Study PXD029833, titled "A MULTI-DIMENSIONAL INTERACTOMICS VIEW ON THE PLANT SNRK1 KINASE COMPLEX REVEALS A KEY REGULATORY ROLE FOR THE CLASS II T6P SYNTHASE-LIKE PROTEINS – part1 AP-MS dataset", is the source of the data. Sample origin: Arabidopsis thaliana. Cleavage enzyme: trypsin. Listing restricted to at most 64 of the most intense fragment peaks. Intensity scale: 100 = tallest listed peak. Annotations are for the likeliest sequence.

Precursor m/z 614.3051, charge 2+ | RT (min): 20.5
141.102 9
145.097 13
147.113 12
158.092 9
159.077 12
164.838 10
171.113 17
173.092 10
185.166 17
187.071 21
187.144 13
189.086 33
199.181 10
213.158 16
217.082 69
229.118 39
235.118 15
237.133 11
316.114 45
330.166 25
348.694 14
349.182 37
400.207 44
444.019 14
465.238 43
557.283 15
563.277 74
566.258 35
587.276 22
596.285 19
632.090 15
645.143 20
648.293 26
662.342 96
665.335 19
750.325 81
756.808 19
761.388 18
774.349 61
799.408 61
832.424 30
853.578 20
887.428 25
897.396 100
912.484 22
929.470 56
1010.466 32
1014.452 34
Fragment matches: y6 = 662.342 | y5 = 563.277 | y7 = 799.408 | b3 = 316.114 | y7(2+) = 400.207 | y3 = 349.182 | b5 = 566.258 | y8 = 912.484 | b2 = 187.071 | b6 = 665.335 | a2 = 159.077 | y1-NH3 = 158.092
Peptide call: DAELHVVDSSR (0.99)
Mods: none
Elemental formula: C50H82N16O20
Precursor mass error: +5.3 ppm
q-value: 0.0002
Observed mass: 1226.596 Da
Order not shown by the fragments: D1-A2, V7-D8, S9-R11